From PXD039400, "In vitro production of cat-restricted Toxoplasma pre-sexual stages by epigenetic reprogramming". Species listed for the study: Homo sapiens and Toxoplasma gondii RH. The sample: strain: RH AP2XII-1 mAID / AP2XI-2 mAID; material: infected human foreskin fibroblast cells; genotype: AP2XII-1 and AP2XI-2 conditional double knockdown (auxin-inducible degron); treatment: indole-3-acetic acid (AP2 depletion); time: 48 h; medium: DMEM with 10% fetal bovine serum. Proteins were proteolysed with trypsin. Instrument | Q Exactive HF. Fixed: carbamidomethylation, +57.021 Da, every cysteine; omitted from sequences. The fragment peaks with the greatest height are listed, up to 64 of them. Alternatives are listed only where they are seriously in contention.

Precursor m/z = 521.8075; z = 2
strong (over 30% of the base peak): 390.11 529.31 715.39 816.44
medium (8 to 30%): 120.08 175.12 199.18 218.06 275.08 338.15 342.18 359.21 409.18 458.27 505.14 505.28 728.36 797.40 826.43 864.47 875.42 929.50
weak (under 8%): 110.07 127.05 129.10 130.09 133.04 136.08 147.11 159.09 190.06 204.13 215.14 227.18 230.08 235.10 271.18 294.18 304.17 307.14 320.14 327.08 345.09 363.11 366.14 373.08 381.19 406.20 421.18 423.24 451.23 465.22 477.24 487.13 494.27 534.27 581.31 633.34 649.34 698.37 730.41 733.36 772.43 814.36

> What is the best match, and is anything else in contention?
LLTWAVPSR
Assignment confidence: high

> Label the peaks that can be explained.
159.09 imm(W); 175.12 y1; 199.18 a2; 215.14 internal LT; 227.18 b2; 342.18 y3-NH3; 359.21 y3; 458.27 y4; 529.31 y5; 698.37 y6-NH3; 715.39 y6; 816.44 y7

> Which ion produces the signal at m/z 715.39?
The signal at m/z 715.39 corresponds to y6, namely the last 6 residues (WAVPSR), charge 1+.

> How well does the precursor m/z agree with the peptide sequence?
Calc. m/z 521.8058, error +3.2 ppm.

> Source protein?
Transmembrane protein (TGVEG_289880, A0A125YP60, Toxoplasma gondii), residues 545 to 553; it is shared, with other genes numbering 1.

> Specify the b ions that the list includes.
b2.